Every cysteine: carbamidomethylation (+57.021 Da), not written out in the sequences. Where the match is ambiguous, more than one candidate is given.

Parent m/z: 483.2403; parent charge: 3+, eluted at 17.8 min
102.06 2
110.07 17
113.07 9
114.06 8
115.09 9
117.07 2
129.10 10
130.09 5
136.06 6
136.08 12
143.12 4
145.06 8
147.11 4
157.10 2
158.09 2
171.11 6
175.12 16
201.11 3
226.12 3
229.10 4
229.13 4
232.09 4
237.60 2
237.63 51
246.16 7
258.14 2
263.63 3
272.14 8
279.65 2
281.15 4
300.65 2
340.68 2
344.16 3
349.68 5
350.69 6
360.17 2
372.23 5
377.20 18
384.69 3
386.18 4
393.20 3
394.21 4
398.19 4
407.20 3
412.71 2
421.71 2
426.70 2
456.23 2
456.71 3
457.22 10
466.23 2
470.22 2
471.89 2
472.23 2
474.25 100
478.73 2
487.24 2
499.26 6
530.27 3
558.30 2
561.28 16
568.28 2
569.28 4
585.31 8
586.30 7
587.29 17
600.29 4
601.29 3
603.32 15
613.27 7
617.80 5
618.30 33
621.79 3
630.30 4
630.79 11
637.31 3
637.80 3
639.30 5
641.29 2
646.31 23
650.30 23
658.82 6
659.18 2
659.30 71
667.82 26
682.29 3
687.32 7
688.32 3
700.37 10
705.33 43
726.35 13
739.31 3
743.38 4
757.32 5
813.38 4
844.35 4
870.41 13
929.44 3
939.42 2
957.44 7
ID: LGGRDSR(cit)SGSPMAR
P(correct): 90%
Other contenders: none
Elemental formula: C56H98N22O21S; Bond coverage: 10 of 13; Species: Homo sapiens; Observed mass: 1446.699 Da; Stretches of unproven order: G3-D5, S6-R7
Fragment annotation: y1 = 175.12; y2 = 246.16; y3 = 377.20; y4 = 474.25; y4++ = 237.63; y5 = 561.28; y5++ = 281.15; y6 = 618.30; y7 = 705.33; y12++ = 639.30; y13++ = 667.82; b2 = 171.11; b5 = 499.26; b7 = 743.38; b13++ = 637.31; y1-NH3 = 158.09; y2-NH3 = 229.13; y3-NH3 = 360.17; y4-NH3 = 457.22; y5-H2O++ = 272.14; y6-H2O = 600.29; y6-H2O++ = 300.65; y7-H2O = 687.32; y7-H2O++ = 344.16; y12-H2O++ = 630.30; y12-NH3++ = 630.79; y13-H2O++ = 658.82; y13-NH3++ = 659.30; b6-H2O = 568.28; b7-NH3 = 726.35; b8-NH3 = 813.38; b8-NH3++ = 407.20; b9-NH3 = 870.41; b10-NH3 = 957.44; b10-H2O++ = 478.73; a2 = 143.12; internal SG-CO = 117.07; internal SG = 145.06; internal PM-CO = 201.11; internal PM = 229.10; internal SGS = 232.09; internal GGRD = 386.18

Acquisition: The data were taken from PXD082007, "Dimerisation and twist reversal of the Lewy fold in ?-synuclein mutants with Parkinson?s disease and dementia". Sample source (organism): Homo sapiens. Sample details: material: brain; extract: sarkosyl-insoluble fraction; clinical group: Parkinson's disease; method: label-free LC-MS/MS, Q Exactive Plus. The digest was prepared with trypsin. Fragment ions were generated by HCD.